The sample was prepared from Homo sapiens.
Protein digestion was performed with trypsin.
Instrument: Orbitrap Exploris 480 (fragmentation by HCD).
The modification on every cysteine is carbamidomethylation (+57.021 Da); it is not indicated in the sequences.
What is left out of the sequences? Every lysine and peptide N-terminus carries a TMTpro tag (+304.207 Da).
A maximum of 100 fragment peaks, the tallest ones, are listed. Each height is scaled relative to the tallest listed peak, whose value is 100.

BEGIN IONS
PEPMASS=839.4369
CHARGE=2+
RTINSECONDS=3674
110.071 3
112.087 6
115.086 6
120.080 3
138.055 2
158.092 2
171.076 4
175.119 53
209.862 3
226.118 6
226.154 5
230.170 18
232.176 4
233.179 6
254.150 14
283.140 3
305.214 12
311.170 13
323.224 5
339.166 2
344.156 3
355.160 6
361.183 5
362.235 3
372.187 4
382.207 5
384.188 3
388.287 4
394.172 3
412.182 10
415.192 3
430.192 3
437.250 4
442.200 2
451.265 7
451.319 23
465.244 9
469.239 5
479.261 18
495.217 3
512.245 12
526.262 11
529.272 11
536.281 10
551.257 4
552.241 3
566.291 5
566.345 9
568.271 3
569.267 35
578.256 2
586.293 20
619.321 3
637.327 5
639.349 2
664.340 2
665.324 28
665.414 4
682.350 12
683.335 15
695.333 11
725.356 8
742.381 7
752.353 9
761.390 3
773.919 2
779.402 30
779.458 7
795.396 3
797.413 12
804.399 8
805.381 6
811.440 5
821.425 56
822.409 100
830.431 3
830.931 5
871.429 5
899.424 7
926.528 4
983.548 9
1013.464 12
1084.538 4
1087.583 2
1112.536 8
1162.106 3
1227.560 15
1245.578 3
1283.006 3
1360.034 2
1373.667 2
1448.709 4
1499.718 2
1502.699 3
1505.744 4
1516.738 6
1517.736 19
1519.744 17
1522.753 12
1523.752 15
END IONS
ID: CTEGFNVDK
Reliability: 99%
Modified residues: only the fixed ones | Formula: C60[13C]14H118N14[15N]4O23S | Explained intensity: 18% | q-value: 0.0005 | Taxon: Homo sapiens | Measured neutral mass: 1676.859 Da
Identified fragments: immonium F 120.080 | cleaved tag 305.214 | a1 437.250 | y1 451.319 | b1 465.244 | b2 566.291 | y2 566.345 | y3 665.414 | b3 695.333 | b4 752.353 | y4 779.458 | precursor-H2O(2+) 830.431 | precursor-NH3(2+) 830.931 | a5 871.429 | b5 899.424 | y5 926.528 | y6 983.548 | b6 1013.464 | a7 1084.538 | b7 1112.536 | b8 1227.560